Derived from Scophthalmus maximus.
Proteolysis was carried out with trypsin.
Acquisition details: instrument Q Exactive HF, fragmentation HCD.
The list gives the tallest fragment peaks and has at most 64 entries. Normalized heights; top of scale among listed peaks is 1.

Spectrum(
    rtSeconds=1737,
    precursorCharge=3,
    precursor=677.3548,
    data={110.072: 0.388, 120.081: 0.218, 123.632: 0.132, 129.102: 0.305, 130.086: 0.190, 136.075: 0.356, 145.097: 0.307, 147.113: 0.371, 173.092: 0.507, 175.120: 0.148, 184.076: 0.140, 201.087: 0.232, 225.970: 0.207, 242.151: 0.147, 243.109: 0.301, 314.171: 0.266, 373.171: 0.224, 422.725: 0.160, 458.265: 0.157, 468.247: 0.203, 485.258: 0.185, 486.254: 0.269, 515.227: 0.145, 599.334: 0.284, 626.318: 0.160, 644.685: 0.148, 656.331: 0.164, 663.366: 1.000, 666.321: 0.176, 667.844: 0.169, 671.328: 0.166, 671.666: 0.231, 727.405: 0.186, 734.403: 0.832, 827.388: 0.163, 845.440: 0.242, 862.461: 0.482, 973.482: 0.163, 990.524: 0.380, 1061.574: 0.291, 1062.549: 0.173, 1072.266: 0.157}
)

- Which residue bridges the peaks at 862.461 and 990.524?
  Observed difference: 128.063. Matching residue: glutamine (Q). Residue mass: 128.059.

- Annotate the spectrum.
  - 147.11: y1 +K
- 663.37: y7
- 734.40: y8 +A
- 862.46: y9 +Q
- 990.52: y10 +Q
- 1061.57: y11 +A
- 173.09: b2 +TA
- 373.17: b4 +AE
- 486.25: b5 +L
- 599.33: b6 +L
- 727.41: b7 +Q
- 129.10: y1-H2O
- 130.09: y1-NH3
- 845.44: y9-NH3
- 422.73: y9-H2O²⁺
- 973.48: y10-NH3
- 468.25: b5-H2O
- 145.10: a2
- 671.67: parent-NH3³⁺
- 201.09: int(AE)
- 242.15: int(LQ)
- 243.11: int(QN)
- 314.17: int(AEL)

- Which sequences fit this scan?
  TAAELLQNQAQQAGGSTTLK [99%]

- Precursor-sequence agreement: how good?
  Expected m/z 677.3553; deviation -0.7 ppm.

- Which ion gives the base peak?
  The ion y7 gives the peak at m/z 663.366; it corresponds to the last 7 residues (GGSTTLK), charge 1+.